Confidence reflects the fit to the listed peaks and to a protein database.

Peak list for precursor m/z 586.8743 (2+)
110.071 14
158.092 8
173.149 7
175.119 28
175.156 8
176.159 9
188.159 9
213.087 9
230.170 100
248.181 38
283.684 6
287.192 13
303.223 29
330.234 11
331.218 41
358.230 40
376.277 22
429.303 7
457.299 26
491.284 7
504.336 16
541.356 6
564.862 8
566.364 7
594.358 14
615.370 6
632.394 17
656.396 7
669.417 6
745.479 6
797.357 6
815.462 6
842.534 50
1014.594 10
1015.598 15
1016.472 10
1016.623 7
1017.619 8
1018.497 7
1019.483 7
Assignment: [+229.1629]-TPLAGQK[+229.1629] 50%; [+229.1629]-TLPAGQK[+229.1629] 25%
The peaks leave doubt about the order of one residue pair.
Ions assigned, taking the likeliest candidate: {"376.277": "y1+", "504.336": "y2+", "632.394": "y4+", "745.479": "y5+", "842.534": "y6+", "331.218": "b1+", "541.356": "b3+", "669.417": "b5+", "615.370": "y4-NH3+", "303.223": "a1+", "230.170": "intact tag"}

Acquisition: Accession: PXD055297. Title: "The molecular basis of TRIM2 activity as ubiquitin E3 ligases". The study covers Homo sapiens and Mus musculus. Sample details: method: TMT isobaric labelling, high pH reversed-phase fractionation, nanoLC-MS/MS DDA; fraction: fraction 11. The protein sample was treated with trypsin for digestion. The technique used to fragment the peptides was HCD.